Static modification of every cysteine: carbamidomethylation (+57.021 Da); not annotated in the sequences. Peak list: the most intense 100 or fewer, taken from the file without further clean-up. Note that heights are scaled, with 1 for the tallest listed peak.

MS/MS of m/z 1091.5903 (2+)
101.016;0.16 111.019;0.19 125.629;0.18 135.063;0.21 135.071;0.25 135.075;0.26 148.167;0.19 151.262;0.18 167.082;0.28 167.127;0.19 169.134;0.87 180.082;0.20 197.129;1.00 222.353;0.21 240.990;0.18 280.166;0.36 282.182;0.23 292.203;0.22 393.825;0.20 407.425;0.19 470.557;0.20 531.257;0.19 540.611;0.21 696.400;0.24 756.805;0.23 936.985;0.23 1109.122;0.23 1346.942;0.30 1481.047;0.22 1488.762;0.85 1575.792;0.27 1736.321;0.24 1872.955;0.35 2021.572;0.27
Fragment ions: 1488.762: y13, 1575.792: y14 +S, 1872.955: y17 +PSL, 936.985: y17^2, 197.129: b2 +VP, 292.203: b3-H2O, 169.134: a2
Match: VPLPSLSPTMQAGTIARWEK
Assignment confidence: 0.60

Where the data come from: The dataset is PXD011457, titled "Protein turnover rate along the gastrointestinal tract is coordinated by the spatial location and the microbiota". Taxon: Mus musculus. Recorded for this sample: fraction: SAX fraction pH 11. Peptides were produced with trypsin as the protease. Frag. method: HCD.